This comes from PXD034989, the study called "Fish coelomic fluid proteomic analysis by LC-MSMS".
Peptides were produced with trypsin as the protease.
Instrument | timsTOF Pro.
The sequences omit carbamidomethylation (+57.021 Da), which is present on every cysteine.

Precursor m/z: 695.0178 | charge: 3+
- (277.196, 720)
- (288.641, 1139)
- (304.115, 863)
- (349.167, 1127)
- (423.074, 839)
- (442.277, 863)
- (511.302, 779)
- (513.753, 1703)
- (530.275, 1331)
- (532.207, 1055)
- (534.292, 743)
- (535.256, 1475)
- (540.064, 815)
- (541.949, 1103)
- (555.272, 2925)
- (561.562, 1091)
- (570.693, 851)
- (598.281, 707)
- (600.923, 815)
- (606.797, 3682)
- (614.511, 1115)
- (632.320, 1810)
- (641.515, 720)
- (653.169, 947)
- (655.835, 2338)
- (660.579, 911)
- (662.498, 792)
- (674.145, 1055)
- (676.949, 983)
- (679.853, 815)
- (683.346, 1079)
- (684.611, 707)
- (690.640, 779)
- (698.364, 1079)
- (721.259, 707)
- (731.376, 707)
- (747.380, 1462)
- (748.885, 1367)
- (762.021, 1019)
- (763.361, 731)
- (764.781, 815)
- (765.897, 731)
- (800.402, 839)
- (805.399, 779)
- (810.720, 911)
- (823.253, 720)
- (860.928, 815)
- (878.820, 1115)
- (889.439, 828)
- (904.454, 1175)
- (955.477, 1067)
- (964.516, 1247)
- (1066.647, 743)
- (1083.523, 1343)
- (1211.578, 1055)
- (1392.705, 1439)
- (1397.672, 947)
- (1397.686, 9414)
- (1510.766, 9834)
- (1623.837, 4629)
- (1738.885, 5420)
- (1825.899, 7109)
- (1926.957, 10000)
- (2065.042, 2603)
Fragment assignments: 349.167: y3 +SDK, 535.256: y4 +W, 731.376: y6 +PV, 889.439: y8 +TG, 513.753: y9^2 +H, 1083.523: y10 +G, 1211.578: y11 +Q, 655.835: y12^2 +V, 1397.686: y13 +S, 1510.766: y14 +L, 1623.837: y15 +L, 1738.885: y16 +D, 1825.899: y17 +S, 1926.957: y18 +T, 747.380: y14-17^2, 860.928: y16-18^2, 904.454: y17-18^2, 955.477: y18-17^2, 555.272: b6-18, 765.897: b16-18^2, 304.115: internal TSD
Sequence: GVTSDLLSVQGHTGPVWSDK
Match probability: 99%
Runners-up: none
Modifications: none | Monoisotopic mass: 2082.0382 Da | Precursor mass error: -3.2 ppm | Cleavages seen: 14 of 19 | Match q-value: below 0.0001